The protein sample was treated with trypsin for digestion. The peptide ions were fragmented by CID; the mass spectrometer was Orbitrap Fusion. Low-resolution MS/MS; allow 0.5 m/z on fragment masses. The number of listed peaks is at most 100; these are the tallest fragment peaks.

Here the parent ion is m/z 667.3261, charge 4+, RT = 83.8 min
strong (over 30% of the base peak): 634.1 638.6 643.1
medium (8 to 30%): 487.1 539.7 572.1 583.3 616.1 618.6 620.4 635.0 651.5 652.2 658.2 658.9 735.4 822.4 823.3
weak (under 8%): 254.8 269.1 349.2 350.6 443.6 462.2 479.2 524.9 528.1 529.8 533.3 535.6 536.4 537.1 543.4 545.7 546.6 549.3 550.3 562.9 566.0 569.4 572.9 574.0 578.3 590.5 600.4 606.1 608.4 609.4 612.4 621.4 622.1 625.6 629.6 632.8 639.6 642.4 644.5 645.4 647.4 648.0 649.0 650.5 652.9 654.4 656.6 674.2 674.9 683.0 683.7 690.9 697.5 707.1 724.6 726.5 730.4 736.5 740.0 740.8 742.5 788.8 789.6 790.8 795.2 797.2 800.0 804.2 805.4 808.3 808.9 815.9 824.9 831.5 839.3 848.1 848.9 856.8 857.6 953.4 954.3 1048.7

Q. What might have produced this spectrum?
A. (+229.16)-ILVSSSRPQS(+79.97)PDHMSDASISSR
Estimated confidence: 0.85
Also possible: (+229.16)-ILVSS(+79.97)SRPQSPDHMSDASISSR - 0.05; (+229.16)-ILVSSS(+79.97)RPQSPDHMSDASISSR - 0.05

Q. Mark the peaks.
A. 349.2 = y3+; 462.2 = y4+; 487.1 = b7++; 539.7 = b13-H3PO4+++; 549.3 = y5+; 550.3 = y5+ M+1; 572.1 = b13+++; 583.3 = b14-H3PO4+++; 620.4 = y6+; 621.4 = y6+ M+1; 634.1 = b10-H3PO4++; 643.1 = prec-H3PO4++++; 652.2 = y12++; 735.4 = y7+ or y13++; 740.0 = b12-H3PO4++; 822.4 = y8+; 823.3 = y8+ M+1; 857.6 = b13++; 953.4 = y9+

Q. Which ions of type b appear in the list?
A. b7 and b13.

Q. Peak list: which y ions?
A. y3, y4, y5, y6, y8, y9 and y12.

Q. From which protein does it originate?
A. Capping protein inhibiting regulator of actin like (Cracdl, E9Q3M9), residues 180 to 201.

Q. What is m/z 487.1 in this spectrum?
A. What appears at m/z 487.1 is b7++, namely the first 7 residues (ILVSSSR), charge 2+.